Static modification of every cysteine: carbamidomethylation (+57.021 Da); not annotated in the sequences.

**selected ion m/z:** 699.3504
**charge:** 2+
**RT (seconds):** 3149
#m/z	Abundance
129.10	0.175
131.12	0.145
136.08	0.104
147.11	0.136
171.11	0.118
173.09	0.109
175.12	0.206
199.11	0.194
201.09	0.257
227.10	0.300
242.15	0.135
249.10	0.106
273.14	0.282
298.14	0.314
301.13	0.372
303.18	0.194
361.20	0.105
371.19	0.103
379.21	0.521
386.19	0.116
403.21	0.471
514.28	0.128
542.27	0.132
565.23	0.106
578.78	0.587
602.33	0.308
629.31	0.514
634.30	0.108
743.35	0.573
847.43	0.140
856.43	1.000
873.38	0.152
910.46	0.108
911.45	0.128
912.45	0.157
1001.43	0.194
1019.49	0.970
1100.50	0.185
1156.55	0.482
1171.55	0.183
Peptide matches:
1. LQHYINPEPMR (confidence 0.99)
PTMs: none
Formula: C62H96N18O17S
Monoisotopic mass: 1396.6922 Da
Precursor error: -4.2 ppm
Explained intensity: 69%
Cleavages seen: 7 of 10
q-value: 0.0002
Protein: GPI-N-acetylgalactosamine transferase PGAP4 (PGAP4, Q9BRR3)
Location: 251-261
Organism: Homo sapiens
Order taken from the database: L1-Q2, P7-E8, P9-M10
Assigned peaks: 136.08 imm Y, 175.12 y1, 199.11 internal PE-28, 227.10 internal PE, 242.15 b2, 273.14 internal HY-28, 301.13 internal HY, 361.20 b3-18, 379.21 b3, 386.19 y3-17, 403.21 y3, 514.28 a4, 542.27 b4, 578.78 y9^2, 629.31 y5, 634.30 y10-17^2, 743.35 y6, 856.43 y7, 1019.49 y8, 1156.55 y9

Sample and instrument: Sample: Homo sapiens. The proteins had been digested by trypsin. These are HCD spectra acquired on Q Exactive.